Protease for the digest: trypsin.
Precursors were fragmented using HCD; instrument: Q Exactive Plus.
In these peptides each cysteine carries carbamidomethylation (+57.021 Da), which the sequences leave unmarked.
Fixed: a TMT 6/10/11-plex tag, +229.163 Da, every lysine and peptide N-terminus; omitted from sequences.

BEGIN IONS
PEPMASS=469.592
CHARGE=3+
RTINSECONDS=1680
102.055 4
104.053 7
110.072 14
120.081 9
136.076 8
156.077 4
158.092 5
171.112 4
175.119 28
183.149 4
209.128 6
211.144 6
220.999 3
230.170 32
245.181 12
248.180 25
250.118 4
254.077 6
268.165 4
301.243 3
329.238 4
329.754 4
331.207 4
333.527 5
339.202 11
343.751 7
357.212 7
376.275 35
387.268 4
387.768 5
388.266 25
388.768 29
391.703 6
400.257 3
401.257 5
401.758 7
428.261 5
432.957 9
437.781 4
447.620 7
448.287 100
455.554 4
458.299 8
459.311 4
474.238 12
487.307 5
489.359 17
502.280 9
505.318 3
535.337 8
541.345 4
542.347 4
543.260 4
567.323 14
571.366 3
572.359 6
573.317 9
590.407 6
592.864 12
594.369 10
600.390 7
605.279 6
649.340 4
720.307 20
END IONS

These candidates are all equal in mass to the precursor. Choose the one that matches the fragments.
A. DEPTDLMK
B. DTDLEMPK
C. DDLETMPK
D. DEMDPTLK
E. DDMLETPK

Pick D, DEMDPTLK.

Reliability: confident
Labelled peaks: 102.055: immonium E; 104.053: immonium M; 230.170: cleaved tag; 245.181: y2++; 268.165: y5+++; 376.275: y1; 474.238: b2; 489.359: y2; 590.407: y3; 605.279: b3; 720.307: b4